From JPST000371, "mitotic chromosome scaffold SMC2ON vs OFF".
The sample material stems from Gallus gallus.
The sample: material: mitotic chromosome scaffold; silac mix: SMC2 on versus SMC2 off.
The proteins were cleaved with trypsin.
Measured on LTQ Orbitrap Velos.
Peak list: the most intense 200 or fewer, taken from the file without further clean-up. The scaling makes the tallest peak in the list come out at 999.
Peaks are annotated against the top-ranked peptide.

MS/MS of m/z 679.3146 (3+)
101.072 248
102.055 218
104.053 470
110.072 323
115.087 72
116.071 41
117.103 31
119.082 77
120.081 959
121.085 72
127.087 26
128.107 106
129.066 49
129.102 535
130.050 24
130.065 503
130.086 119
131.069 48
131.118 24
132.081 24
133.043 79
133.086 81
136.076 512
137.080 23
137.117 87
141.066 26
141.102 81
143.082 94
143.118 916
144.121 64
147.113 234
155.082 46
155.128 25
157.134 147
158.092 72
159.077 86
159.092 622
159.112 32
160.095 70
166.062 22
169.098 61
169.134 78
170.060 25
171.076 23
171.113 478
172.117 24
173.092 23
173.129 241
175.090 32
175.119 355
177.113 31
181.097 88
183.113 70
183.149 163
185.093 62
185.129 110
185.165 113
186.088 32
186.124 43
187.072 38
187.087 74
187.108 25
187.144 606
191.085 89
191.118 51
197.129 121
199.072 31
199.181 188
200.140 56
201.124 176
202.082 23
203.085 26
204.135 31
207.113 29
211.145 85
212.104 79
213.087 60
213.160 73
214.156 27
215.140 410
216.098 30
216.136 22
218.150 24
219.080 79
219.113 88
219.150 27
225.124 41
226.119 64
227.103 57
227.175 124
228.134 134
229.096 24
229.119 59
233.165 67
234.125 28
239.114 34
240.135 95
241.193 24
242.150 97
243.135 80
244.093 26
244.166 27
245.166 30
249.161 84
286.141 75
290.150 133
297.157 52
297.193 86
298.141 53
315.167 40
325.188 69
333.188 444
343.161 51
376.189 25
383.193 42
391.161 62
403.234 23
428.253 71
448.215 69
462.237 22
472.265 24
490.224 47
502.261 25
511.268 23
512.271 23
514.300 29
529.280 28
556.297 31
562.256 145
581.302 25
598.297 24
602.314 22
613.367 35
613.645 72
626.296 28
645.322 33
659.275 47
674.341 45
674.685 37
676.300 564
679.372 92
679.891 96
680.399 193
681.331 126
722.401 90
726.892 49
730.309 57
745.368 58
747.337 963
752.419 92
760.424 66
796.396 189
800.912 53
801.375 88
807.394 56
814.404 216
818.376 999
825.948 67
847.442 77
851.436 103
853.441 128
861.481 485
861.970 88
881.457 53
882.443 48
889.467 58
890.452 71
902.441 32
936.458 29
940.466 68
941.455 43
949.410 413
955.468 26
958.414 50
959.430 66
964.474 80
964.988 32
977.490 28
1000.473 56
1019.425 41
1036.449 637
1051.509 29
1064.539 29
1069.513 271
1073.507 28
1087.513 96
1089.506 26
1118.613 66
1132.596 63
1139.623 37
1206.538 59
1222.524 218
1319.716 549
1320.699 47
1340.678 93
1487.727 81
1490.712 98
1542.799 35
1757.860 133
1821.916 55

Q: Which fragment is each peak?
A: 104.053: imm M, 115.087: AA-CO internal, 120.081: imm F, 121.085: imm F isotope, 127.087: GP-CO internal, 141.066: GT-H2O internal, 143.082: AA internal, 143.118: a2, 144.121: a2 isotope, 155.082: GP internal, 158.092: y1-NH3, 159.077: GT internal, 159.092: imm W, 160.095: imm W isotope, 171.113: b2, 172.117: b2 isotope, 175.090: MA-CO internal, 175.119: y1, 183.149: PI-CO internal, 186.088: AN internal, 191.085: SM-CO internal, 203.085: MA internal, 211.145: PI internal, 212.104: GGP internal, 216.098: y4-NH3++, 219.080: SM internal, 286.141: b3, 315.167: a4, 325.188: GGPI internal, 333.188: y3, 343.161: b4, 448.215: y4, 462.237: a5, 490.224: b5, 562.256: y5, 659.275: y6-NH3, 676.300: y6, 730.309: y7-NH3, 747.337: y7, 796.396: b9-H2O, 814.404: b9, 818.376: y8, 949.410: y9, 1019.425: y10-NH3, 1036.449: y10, 1069.513: b11-H2O, 1087.513: b11, 1222.524: y11

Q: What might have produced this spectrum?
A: AVDGFGGPIWSMAANNDGTR
Confidence: 99%

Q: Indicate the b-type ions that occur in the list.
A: b2, b3, b4, b5, b9 and b11.